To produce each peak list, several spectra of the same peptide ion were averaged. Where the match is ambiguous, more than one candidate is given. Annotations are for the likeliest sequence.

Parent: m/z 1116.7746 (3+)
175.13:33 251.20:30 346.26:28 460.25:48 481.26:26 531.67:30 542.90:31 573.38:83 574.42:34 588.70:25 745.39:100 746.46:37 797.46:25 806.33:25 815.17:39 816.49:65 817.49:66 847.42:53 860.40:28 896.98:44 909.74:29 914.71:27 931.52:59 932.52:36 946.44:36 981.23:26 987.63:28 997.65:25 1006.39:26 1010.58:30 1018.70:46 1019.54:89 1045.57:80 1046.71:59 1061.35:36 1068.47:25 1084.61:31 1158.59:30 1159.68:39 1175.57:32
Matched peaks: 175.13 y1; 346.26 y3; 460.25 y4; 573.38 y5; 745.39 y7; 816.49 y8; 931.52 y9; 1045.57 y10; 1158.59 y11; 251.20 b2; 481.26 b4; 847.42 b7; 946.44 b8; 1061.35 b9; 531.67 b9++; 1175.57 b10; 588.70 b10++; 981.23 b18++; 896.98 b17-H3PO4++; 1084.61 precursor-H3PO4+++; 574.42 y5 isotope; 746.46 y7 isotope; 932.52 y9 isotope; 1046.71 y10 isotope
Match: LHDDHNDVDNASEGGS(+79.97)M(+15.99)ANDLNDAGDINNGR (tentative, 50%); alternatively LHDDHNDVDNAS(+79.97)EGGSM(+15.99)ANDLNDAGDINNGR (tentative, 45%)
The fragments leave the site open.

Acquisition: Sample: Zea mays. Fragmentation by HCD. Low-resolution MS/MS; allow 0.5 m/z on fragment masses.